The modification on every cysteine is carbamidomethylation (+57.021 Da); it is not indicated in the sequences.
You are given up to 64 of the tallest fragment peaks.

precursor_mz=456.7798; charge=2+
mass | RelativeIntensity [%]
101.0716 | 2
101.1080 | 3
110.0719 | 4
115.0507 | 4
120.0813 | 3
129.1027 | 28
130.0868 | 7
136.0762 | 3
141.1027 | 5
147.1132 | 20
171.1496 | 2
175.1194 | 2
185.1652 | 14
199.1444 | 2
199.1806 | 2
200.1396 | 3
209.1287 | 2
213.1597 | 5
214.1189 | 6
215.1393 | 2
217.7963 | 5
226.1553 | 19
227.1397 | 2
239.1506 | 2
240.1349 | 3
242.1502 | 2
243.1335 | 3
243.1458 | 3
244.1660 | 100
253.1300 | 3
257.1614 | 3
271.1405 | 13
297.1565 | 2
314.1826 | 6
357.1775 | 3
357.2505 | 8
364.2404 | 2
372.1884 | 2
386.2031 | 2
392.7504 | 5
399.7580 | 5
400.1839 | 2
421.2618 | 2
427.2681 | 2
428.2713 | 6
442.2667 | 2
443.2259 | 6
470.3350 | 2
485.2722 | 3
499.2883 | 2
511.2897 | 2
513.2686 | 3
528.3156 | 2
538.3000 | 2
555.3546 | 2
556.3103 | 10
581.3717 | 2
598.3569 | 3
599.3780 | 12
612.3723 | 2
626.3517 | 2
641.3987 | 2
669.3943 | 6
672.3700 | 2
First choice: AK[+114.0429]EIIPK
Conf.: 0.75
Could also be: AK[+114.0429]EILPK (prob. 0.25)
Precursor neutral mass: 911.545 Da
Annotated peaks for the first candidate:
101.1080	imm. K
129.1027	y1-H2O
130.0868	y1-NH3
147.1132	y1
215.1393	internal EI-CO
226.1553	y2-H2O
227.1397	y2-NH3
243.1335	internal EI
244.1660	y2
297.1565	b2-NH3
314.1826	b2
357.2505	y3
372.1884	internal K[+114.0429]E
421.2618	y6++
443.2259	b3
470.3350	y4
485.2722	internal K[+114.0429]EI
528.3156	a4
538.3000	b4-H2O
556.3103	b4
581.3717	y5-H2O
598.3569	internal K[+114.0429]EII
599.3780	y5
641.3987	a5
669.3943	b5

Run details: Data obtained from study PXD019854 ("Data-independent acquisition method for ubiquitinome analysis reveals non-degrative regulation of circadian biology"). The sample was taken from Homo sapiens. Recorded for this sample: strain: U2OS; material: cells; treatment: MG132 (proteasome inhibitor); dose: 10 µM; time: 4 h; medium: DMEM with 10% fetal bovine serum; extract: diGly (K-ε-GG) antibody enrichment; fraction: pool P1. The digesting enzyme was trypsin. The measurements used Q Exactive as the mass spectrometer and HCD for fragmentation.